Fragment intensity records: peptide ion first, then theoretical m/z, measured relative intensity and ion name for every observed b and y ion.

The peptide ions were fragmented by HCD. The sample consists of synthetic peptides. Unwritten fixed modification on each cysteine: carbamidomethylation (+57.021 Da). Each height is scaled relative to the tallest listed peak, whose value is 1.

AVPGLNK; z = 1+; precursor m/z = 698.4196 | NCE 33
147.113 0.030 [y(1)]
171.113 0.010 [b(2)]
261.156 0.150 [y(2)]
268.166 0.100 [b(3)]
325.187 0.020 [b(4)]
374.240 0.060 [y(3)]
431.261 0.040 [y(4)]
438.271 0.020 [b(5)]
528.314 1.000 [y(5)]
627.382 0.010 [y(6)]

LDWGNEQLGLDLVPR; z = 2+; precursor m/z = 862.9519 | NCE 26
175.119 0.040 [y(1)]
229.118 0.050 [b(2)]
272.172 1.000 [y(2)]
371.240 0.230 [y(3)]
415.198 0.050 [b(3)]
472.219 0.080 [b(4)]
484.324 0.170 [y(4)]
586.262 0.060 [b(5)]
599.351 0.280 [y(5)]
627.346 0.010 [y(11) 2+]
712.435 0.110 [y(6)]
715.305 0.100 [b(6)]
748.896 0.350 [y(13) 2+]
769.457 0.850 [y(7)]
843.363 0.120 [b(7)]
882.541 0.450 [y(8)]
956.447 0.100 [b(8)]
1010.599 0.340 [y(9)]
1013.469 0.040 [b(9)]
1126.553 0.050 [b(10)]
1139.642 0.190 [y(10)]
1241.580 0.040 [b(11)]
1253.685 0.150 [y(11)]
1310.706 0.290 [y(12)]
1354.664 0.040 [b(12)]
1453.732 0.080 [b(13)]
1496.786 0.030 [y(13)]
1611.812 0.020 [y(14)]

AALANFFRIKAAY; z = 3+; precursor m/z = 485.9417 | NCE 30
143.081 0.360 [b(2)]
182.081 0.230 [y(1)]
253.118 0.160 [y(2)]
256.166 0.090 [b(3)]
324.155 0.050 [y(3)]
434.756 0.010 [y(7) 2+]
446.245 0.020 [b(8) 2+]
452.250 0.060 [y(4)]
508.290 0.070 [y(8) 2+]
565.311 0.410 [y(9) 2+]
566.835 0.190 [b(10) 2+]
600.830 1.000 [y(10) 2+]
602.353 0.050 [b(11) 2+]
657.372 0.650 [y(11) 2+]
692.890 0.180 [y(12) 2+]
721.436 0.070 [y(6)]
868.504 0.150 [y(7)]
1015.572 0.100 [y(8)]
1129.615 0.110 [y(9)]
1200.652 0.050 [y(10)]

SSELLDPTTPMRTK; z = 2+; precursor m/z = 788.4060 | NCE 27
147.113 0.010 [y(1)]
175.071 0.040 [b(2)]
248.160 0.010 [y(2)]
304.114 0.270 [b(3)]
404.262 0.020 [y(3)]
417.198 0.320 [b(4)]
466.255 0.080 [y(8) 2+]
523.769 0.030 [y(9) 2+]
530.282 0.120 [b(5)]
580.311 0.030 [y(10) 2+]
632.355 0.180 [y(5)]
636.853 0.060 [y(11) 2+]
645.309 0.160 [b(6)]
701.374 0.040 [y(12) 2+]
733.403 0.040 [y(6)]
744.890 0.020 [y(13) 2+]
834.450 0.030 [y(7)]
931.503 1.000 [y(8)]
944.457 0.020 [b(9)]
1046.530 0.340 [y(9)]
1159.614 0.140 [y(10)]
1272.698 0.030 [y(11)]

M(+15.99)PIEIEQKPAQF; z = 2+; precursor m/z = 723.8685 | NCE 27
166.086 0.100 [y(1)]
245.095 0.480 [b(2)]
294.145 0.230 [y(2)]
358.180 0.870 [b(3)]
365.182 0.050 [y(3)]
424.219 0.020 [y(7) 2+]
462.235 0.980 [y(4)]
480.761 0.020 [y(8) 2+]
487.222 0.550 [b(4)]
541.781 0.030 [b(9) 2+]
577.300 0.060 [b(10) 2+]
590.330 0.430 [y(5)]
600.306 0.360 [b(5)]
601.824 0.070 [y(10) 2+]
641.329 0.260 [b(11) 2+]
650.351 0.350 [y(11) 2+]
718.388 0.380 [y(6)]
729.349 0.220 [b(6)]
847.431 0.890 [y(7)]
857.407 0.220 [b(7)]
960.515 0.770 [y(8)]
985.502 0.130 [b(8)]
1082.555 0.020 [b(9)]
1089.557 1.000 [y(9)]
1153.592 0.070 [b(10)]
1202.642 0.270 [y(10)]
1299.694 0.130 [y(11)]

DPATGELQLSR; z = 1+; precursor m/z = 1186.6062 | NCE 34
175.119 0.040 [y(1)]
503.294 0.010 [y(4)]
571.236 0.040 [b(6)]
616.378 0.060 [y(5)]
684.320 0.030 [b(7)]
802.442 0.010 [y(7)]
812.378 0.020 [b(8)]
925.463 0.010 [b(9)]
974.527 0.020 [y(9)]
1071.579 1.000 [y(10)]